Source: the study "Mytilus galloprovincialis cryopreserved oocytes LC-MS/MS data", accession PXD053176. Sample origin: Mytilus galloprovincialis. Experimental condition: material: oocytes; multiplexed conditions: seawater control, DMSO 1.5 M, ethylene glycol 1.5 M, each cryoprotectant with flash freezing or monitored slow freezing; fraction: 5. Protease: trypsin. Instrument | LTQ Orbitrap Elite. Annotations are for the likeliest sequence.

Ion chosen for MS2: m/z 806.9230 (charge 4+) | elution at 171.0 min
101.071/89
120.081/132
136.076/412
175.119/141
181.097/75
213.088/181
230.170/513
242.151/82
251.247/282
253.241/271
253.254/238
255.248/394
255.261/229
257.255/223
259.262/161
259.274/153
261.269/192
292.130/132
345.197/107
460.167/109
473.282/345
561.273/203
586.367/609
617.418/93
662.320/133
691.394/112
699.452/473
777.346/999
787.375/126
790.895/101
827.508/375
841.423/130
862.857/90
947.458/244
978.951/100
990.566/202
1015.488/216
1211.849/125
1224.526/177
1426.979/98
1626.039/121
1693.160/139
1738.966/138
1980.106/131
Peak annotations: 777.346 b5; 586.367 y5; 230.170 cleaved tag; 699.452 y6; 136.076 imm. Y; 827.508 y7; 473.282 y4; 947.458 b13 2+; 561.273 b3; 990.566 y8; 213.088 internal DP; 175.119 y1; 662.320 b4; 292.130 internal YQ; 120.081 imm. F; 841.423 b11 2+; 345.197 b1; 790.895 b10 2+; 101.071 imm. Q; 242.151 internal QI
Interpretation: [+229.1629]-DSETDPSFDK[+229.1629]TPDLEVYQILIQGR [secure]
Elemental formula: C137[13C]8H228N32[15N]2O48
Calculated mass: 3223.6654 Da
Bonds covered: 13 of 23
Source protein: ZP domain-containing protein (MGAL_10B052630, A0A8B6FDI6)
Position in protein: 79-102
Organism: Mytilus galloprovincialis
Precursor neutral mass: 3223.663 Da